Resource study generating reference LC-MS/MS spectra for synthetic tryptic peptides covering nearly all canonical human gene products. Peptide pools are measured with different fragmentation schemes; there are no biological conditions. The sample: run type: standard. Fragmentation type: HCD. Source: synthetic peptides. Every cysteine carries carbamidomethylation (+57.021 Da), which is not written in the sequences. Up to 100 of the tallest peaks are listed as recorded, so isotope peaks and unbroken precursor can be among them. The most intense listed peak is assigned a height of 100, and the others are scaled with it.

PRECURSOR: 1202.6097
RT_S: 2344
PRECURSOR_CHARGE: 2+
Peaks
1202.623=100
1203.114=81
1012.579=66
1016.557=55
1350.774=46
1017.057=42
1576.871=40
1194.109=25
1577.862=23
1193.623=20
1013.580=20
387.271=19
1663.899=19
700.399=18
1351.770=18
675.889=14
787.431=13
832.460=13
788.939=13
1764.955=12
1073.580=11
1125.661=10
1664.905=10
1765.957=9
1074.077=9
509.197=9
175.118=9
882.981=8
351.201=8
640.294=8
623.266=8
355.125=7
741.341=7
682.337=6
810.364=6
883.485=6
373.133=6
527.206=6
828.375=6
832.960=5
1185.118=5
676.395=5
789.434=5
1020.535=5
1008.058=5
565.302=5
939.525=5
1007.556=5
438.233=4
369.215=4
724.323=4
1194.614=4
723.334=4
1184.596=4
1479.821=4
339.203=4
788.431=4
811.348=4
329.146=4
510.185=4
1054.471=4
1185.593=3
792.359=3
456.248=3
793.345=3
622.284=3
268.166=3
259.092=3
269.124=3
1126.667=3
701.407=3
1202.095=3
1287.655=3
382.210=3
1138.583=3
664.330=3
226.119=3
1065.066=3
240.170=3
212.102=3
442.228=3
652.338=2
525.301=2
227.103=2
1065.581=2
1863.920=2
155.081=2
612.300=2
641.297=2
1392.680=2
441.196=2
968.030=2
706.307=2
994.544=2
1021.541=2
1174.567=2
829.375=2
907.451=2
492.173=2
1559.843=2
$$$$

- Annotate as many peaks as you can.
  175.118 -> y1 +R; 387.271 -> y3 +LV; 700.399 -> y6 +PTD; 787.431 -> y7 +S; 1012.579 -> y9 +PK; 1125.661 -> y10 +L; 1350.774 -> y12 +PQ; 675.889 -> y12++; 1479.821 -> y13 +E; 1576.871 -> y14 +P; 788.939 -> y14++; 1663.899 -> y15 +S; 832.460 -> y15++; 1764.955 -> y16 +T; 882.981 -> y16++; 939.525 -> y17++ +L; 968.030 -> y18++ +G; 1016.557 -> y19++ +P; 1073.580 -> y20++ +N; 259.092 -> b2 +EE; 373.133 -> b3 +N; 527.206 -> b5 +PG; 640.294 -> b6 +L; 741.341 -> b7 +T; 828.375 -> b8 +S; 1054.471 -> b10 +PE; 1392.680 -> b13 +PQL; 1559.843 -> y14-NH3; 1007.556 -> y19-H2O++; 1065.066 -> y20-NH3++; 355.125 -> b3-H2O; 509.197 -> b5-H2O; 510.185 -> b5-NH3; 622.284 -> b6-H2O; 623.266 -> b6-NH3; 723.334 -> b7-H2O; 724.323 -> b7-NH3; 810.364 -> b8-H2O; 811.348 -> b8-NH3; 612.300 -> a6; 1193.623 -> precursor-H2O++; 1194.109 -> precursor-NH3++; 1202.623 -> precursor++; 155.081 -> internal PG; 212.102 -> internal NP; 226.119 -> internal PQ; 227.103 -> internal PE; 268.166 -> internal PGL; 269.124 -> internal NPG; 339.203 -> internal PQL; 369.215 -> internal PGLT; 382.210 -> internal NPGL; 456.248 -> internal PGLTS; 565.302 -> internal PEPQL; 641.297 -> b6 M+1; 676.395 -> y12++ M+1; 701.407 -> y6 M+1; 788.431 -> y7 M+1; 789.434 -> y14++ M+1; 829.375 -> b8 M+1; 832.960 -> y15++ M+1; 883.485 -> y16++ M+1; 1008.058 -> y19-H2O++ M+1; 1013.580 -> y9 M+1; 1017.057 -> y19++ M+1; 1074.077 -> y20++ M+1; 1126.667 -> y10 M+1; 1194.614 -> precursor-NH3++ M+1; 1351.770 -> y12 M+1; 1577.862 -> y14 M+1; 1664.905 -> y15 M+1; 1765.957 -> y16 M+1

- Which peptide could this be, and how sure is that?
  #1 EENPGLTSPEPQLPKSPTDLVR	0.90

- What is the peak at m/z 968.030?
  The ion y18++ gives the peak at m/z 968.030; it corresponds to the last 18 residues (GLTSPEPQLPKSPTDLVR), charge 2+.

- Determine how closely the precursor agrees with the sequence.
  Calculation gives m/z 1202.6214, hence an error of -9.7 ppm.

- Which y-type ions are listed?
  y1, y3, y6, y7, y9, y10, y12, y13, y14, y15, y16, y17, y18, y19 and y20.